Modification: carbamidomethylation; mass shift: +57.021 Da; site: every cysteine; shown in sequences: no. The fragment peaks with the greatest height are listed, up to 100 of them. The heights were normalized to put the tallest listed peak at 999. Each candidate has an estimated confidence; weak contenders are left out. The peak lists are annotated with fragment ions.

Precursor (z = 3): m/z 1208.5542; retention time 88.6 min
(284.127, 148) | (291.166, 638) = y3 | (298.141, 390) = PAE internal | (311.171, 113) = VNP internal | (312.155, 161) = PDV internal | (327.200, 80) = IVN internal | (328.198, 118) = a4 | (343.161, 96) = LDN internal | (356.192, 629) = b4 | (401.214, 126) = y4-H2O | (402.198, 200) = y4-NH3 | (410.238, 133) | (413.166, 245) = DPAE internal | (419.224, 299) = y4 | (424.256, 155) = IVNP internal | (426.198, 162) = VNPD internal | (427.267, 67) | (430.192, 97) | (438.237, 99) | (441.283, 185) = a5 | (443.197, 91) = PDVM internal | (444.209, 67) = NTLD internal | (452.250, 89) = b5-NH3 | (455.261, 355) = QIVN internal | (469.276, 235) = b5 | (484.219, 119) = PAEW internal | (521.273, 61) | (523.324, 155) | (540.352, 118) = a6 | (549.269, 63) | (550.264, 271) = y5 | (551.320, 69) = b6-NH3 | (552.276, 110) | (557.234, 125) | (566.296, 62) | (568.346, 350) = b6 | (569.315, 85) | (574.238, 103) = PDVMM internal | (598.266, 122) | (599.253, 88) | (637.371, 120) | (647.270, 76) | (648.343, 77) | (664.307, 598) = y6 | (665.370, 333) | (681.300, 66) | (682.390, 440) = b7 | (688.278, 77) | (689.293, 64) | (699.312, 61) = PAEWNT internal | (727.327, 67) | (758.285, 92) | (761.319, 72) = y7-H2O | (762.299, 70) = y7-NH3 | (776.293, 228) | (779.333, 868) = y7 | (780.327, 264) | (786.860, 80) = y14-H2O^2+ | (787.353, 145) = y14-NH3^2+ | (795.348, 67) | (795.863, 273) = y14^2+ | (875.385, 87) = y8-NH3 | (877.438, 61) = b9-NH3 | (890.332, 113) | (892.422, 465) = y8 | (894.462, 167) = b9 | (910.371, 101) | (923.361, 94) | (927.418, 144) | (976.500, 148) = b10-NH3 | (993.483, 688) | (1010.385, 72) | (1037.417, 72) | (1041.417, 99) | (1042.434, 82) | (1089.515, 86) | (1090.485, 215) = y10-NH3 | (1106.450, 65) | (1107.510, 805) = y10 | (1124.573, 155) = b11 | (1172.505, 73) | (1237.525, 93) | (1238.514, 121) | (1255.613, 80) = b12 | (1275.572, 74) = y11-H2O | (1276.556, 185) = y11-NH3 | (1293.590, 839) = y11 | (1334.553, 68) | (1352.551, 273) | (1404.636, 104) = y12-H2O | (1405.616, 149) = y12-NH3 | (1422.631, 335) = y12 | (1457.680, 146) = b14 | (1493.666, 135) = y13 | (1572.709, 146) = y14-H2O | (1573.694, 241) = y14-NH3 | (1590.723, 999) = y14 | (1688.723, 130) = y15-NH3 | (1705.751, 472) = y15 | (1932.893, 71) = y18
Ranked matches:
1) IGGQIVNPDVMMSDFSGGIDPAEWNTLDNMQSGK, probability 99%
Modified residues: none
Chemical formula: C154H239N41O54S3
Calculated monoisotopic mass: 3622.6378 Da
Mass error: +0.8 ppm
Share of listed intensity explained: 73%
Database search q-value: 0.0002
Observed mass: 3622.641 Da
Order not shown by the fragments: I1-Q4, P8-D9, V10-M11, S13-D14, F15-S16, G17-I19, N25-T26, S32-K34

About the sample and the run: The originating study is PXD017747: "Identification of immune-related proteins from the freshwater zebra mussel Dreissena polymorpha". This sample is of Dreissena polymorpha origin. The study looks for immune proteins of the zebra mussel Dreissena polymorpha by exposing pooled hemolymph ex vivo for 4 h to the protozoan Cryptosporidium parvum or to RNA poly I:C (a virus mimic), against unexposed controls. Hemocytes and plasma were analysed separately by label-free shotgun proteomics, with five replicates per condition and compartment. Hemolymph centrifuged into hemocytes (Tri-reagent extraction) and plasma (acetone precipitation); short SDS-PAGE migration, single band, trypsin digestion; nanoLC C18 90 min gradient, Q Exactive HF data-dependent Top20, spectral counting. The protease used was trypsin. The instrument in this experiment was Q Exactive HF.